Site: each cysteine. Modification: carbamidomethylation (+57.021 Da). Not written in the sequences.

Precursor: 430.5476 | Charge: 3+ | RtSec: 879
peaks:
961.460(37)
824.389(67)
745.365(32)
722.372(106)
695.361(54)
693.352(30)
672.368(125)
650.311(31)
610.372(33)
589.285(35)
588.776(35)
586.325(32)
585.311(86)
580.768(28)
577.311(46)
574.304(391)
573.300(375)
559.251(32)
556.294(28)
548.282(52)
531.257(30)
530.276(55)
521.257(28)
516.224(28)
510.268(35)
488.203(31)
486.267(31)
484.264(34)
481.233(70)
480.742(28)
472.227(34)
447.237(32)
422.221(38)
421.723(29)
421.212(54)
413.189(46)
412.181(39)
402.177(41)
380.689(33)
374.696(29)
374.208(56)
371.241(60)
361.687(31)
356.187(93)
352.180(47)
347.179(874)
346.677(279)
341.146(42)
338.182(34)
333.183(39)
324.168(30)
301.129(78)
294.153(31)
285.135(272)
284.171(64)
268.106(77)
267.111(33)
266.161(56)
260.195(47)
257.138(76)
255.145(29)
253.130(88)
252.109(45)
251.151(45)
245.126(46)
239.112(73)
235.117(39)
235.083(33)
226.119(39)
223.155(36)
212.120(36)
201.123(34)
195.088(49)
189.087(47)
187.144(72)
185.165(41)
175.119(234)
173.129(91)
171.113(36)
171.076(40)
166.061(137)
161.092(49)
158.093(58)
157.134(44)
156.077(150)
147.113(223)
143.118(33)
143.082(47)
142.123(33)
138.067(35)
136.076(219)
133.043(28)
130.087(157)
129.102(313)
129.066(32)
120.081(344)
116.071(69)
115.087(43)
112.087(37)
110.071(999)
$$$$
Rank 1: LTNHEFTYHK (prob. 99%)
Modifications: none
Monoisotopic mass: 1288.6200 Da
Precursor error: +0.7 ppm
Share of listed intensity explained: 33%
Backbone bonds with an ion: 8 of 9
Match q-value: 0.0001
Protein's organism: Homo sapiens
Measured neutral mass: 1288.621 Da
Order taken from the database: T2-N3
Fragment matches: {"110.071": "imm(H)", "120.081": "imm(F)", "129.102": "y(1)-H2O", "130.087": "y(1)-NH3", "136.076": "imm(Y)", "147.113": "y(1)", "187.144": "a(2)", "266.161": "y(2)-H2O", "284.171": "y(2)", "402.177": "int(TYH)", "447.237": "y(3)", "472.227": "y(7)-H2O++", "481.233": "y(7)++", "530.276": "y(4)-H2O", "531.257": "y(4)-NH3", "548.282": "y(4)", "588.776": "y(9)++", "695.361": "y(5)", "824.389": "y(6)", "961.460": "y(7)"}

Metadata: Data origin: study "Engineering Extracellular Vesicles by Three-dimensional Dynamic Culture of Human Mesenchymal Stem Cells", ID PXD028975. Sample from Homo sapiens. Sample conditions: strain: primary bone marrow mesenchymal stem cells; material: extracellular vesicles from conditioned medium; treatment: 3D dynamic aggregate culture; medium: alpha-MEM with 10% EV-depleted fetal bovine serum; extract: PEG precipitation, S-trap digest, high pH reversed-phase fractionation. The digest was prepared with trypsin. MS used: Q Exactive HF.